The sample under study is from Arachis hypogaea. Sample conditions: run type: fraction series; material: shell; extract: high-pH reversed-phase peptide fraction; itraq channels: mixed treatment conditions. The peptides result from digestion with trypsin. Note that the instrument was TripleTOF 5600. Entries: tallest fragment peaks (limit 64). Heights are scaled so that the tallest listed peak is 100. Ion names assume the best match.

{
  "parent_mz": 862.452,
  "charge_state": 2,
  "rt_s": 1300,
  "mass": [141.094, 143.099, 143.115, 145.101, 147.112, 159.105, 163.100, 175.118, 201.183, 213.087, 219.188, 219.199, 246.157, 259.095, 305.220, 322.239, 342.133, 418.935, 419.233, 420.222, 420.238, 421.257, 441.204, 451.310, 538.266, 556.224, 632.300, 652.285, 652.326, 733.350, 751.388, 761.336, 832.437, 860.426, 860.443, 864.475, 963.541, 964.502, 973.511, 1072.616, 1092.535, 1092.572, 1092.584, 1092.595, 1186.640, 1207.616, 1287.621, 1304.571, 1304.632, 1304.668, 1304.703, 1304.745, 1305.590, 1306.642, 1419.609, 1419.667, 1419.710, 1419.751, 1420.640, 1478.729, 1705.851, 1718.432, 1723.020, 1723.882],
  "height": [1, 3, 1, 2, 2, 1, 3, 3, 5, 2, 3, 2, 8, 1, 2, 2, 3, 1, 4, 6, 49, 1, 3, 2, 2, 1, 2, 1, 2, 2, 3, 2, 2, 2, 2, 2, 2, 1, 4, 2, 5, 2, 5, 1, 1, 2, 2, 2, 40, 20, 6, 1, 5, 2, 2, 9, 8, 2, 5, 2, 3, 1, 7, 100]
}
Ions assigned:
| m/z | ion |
|---|---|
| 175.118 | y1 |
| 246.157 | y2 |
| 420.238 | b1 |
| 538.266 | y4 |
| 733.350 | y6-H2O |
| 832.437 | a5 |
| 860.426 | b5 |
| 963.541 | y8 |
| 973.511 | b6 |
| 1092.572 | y9 |
| 1186.640 | b8 |
| 1207.616 | y10 |
| 1287.621 | y11-NH3 |
| 1304.632 | y11 |
| 1478.729 | b10 |
| 1723.882 | p |
Match: [iTRAQ8plex]-DPDEVLVNYEAR
Confidence: 99%
Close rivals: nothing close
Modified residues: an iTRAQ 8-plex tag on the N-terminus | Formula: C68[13C]7H118N19[15N]O26 | Theoretical neutral mass: 1722.8731 Da | Backbone bonds with an ion: 9 of 11 | Order not fixed by the main ion series: V7-N8, Y9-E10